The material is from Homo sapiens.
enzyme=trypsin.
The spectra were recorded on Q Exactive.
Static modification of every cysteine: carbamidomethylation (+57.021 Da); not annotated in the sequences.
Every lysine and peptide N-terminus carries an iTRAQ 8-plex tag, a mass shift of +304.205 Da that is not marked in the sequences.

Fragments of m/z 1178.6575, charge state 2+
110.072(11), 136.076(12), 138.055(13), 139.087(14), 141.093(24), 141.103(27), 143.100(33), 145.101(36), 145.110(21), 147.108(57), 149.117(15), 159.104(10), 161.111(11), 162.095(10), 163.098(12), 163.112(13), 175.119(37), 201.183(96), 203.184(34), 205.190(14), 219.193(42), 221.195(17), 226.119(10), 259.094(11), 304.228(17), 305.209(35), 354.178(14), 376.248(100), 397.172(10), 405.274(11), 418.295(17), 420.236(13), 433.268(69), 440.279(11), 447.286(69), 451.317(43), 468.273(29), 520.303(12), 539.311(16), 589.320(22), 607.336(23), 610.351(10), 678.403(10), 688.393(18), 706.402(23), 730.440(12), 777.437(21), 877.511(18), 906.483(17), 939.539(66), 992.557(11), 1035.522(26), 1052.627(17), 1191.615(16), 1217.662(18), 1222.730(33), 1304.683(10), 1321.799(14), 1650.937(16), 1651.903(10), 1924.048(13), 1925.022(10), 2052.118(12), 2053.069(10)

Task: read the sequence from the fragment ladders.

Converting the precursor at m/z 1178.6575 (2+) to neutral mass gives 2355.300 Da.

y series read C-terminus first; origin at water plus a proton (19.018):
y1 175.119: +156.101 = R
y(n) 939.539: +764.420 = unidentified residues
y(n) 1052.627: +113.088 = L/I
y(n) 1222.730: +170.103 = possibly A + V, or G + L/I
y(n) 1321.799: +99.069 = V
y(n) 1650.937: +329.138 = unidentified residues
Last y ion to whole peptide (MH+): 705.37 = unidentified residues

b series (read from the N-terminus; start 1.007, a proton):
b1 433.268: +432.261 = Q with the terminal +304.21
b2 520.303: +87.035 = S
b3 607.336: +87.033 = S
b4 706.402: +99.066 = V
b5 777.437: +71.035 = A
b6 906.483: +129.046 = E
b7 1035.522: +129.039 = E
b(n) 1191.615: +156.093 = possibly R, or G + V
b(n) 1304.683: +113.068 = L/I

From b 1191.615, y 1222.730 and the neutral mass: 57.03 = G

Reading, N- to C-terminus: QSSVAEEVGLL(764.420 Da)R (unresolved stretches are given as masses). Each L may be isoleucine.

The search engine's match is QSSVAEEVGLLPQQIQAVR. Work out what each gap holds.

764.420 Da is PQQIQAV, whose residues add up to 764.418.
Total: 2355.306 Da calculated, 2355.300 Da from the precursor.

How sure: high
Fragment assignments:
mz,ion
433.268,b1
939.539,y8
175.119,y1
1222.730,y11
1035.522,b7
706.402,b4
607.336,b3
589.320,b3-18
777.437,b5
688.393,b4-18
1052.627,y9
906.483,b6
1650.937,y15
1191.615,b9
1321.799,y12
354.178,PQQ internal
1924.048,y18
520.303,b2
405.274,a1
1304.683,b10